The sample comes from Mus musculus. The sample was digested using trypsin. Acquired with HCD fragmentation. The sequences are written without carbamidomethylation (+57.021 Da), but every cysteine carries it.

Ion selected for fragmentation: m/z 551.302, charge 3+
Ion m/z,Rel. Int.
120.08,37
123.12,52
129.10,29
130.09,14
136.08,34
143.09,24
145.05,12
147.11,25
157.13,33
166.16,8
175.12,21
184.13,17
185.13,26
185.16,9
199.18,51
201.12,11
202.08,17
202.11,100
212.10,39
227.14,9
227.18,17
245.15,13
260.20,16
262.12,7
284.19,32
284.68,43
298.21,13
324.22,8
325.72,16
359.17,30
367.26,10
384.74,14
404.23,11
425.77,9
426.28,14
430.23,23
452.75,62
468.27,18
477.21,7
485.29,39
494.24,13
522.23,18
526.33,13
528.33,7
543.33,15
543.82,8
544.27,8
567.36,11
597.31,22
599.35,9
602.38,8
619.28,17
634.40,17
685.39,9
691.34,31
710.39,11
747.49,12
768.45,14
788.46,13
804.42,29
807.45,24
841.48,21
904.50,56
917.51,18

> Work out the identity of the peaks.
- 120.08: imm. F
- 136.08: imm. Y
- 175.12: y1
- 199.18: a2
- 227.18: b2
- 359.17: int. PNF
- 404.23: y7^2+
- 452.75: y8^2+
- 468.27: y4
- 522.23: int. PNFY
- 597.31: y5
- 619.28: int. PNFYP
- 710.39: y6
- 807.45: y7
- 904.50: y8

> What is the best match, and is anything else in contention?
IIPNFYPPLEGHVR
ID confidence: 99%
Other possibilities: n/a

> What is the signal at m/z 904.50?
At m/z 904.50 the ion is y8, which denotes the last 8 residues (PPLEGHVR), charge 1+.

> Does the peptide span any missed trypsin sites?
The peptide contains none.